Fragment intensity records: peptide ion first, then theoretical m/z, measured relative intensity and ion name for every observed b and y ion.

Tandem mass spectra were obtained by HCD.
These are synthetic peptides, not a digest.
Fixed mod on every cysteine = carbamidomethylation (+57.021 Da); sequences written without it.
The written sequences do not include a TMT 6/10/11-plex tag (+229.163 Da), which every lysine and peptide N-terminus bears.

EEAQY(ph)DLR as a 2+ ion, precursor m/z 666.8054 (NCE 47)
175.119 100 [y1]
288.203 86 [y2]
359.213 31 [b1]
403.230 5 [y3]
488.255 44 [b2]
559.292 31 [b3]
646.260 1 [y4]
687.351 23 [b4]
845.355 4 [y6]
930.381 2 [b5]
1045.408 6 [b6]

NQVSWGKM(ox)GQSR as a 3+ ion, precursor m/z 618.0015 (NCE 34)
175.119 80 [y1]
262.151 11 [y2]
344.213 51 [b1]
390.210 7 [y3]
447.231 40 [y4]
472.272 100 [b2]
504.777 13 [y7++]
571.340 73 [b3]
629.869 96 [b7++]
641.332 33 [y9++]
658.372 80 [b4]
690.866 24 [y10++]
703.387 20 [b8++]
731.897 9 [b9++]
754.896 16 [y11++]
795.927 18 [b10++]
839.443 27 [b11++]
844.451 11 [b5]

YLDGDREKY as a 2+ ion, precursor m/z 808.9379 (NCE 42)
393.234 86 [b1]
412.745 14 [y4++]
498.769 33 [y6++]
506.318 30 [b2]
539.339 37 [y2]
621.345 100 [b3]
668.382 35 [y3]
678.366 20 [b4]
793.393 55 [b5]
824.483 49 [y4]
949.494 10 [b6]
996.531 91 [y6]
1078.537 9 [b7]
1224.642 12 [y8]

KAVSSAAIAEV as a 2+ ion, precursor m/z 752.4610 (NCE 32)
247.129 2 [y2]
318.166 2 [y3]
466.302 4 [b5++]
501.821 23 [b6++]
537.340 100 [b7++]
587.428 1 [b1]
593.882 73 [b8++]
629.400 60 [b9++]
693.922 45 [b10++]
757.534 2 [b3]
844.566 1 [b4]
931.598 2 [b5]
1002.635 4 [b6]
1073.672 12 [b7]
1186.756 6 [b8]
1257.793 3 [b9]

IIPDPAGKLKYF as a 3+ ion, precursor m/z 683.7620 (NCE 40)
343.254 84 [b1]
456.338 52 [b2]
578.878 1 [y5++]
607.389 7 [y6++]
625.897 3 [b8++]
642.908 4 [y7++]
668.418 55 [b4]
682.439 3 [b9++]
686.407 8 [y3]
691.434 100 [y8++]
748.948 3 [y9++]
797.474 16 [y10++]
799.492 8 [y4]
836.508 1 [b6]
854.016 3 [y11++]
1213.771 3 [y6]
1284.808 1 [y7]
1381.861 3 [y8]
1593.940 1 [y10]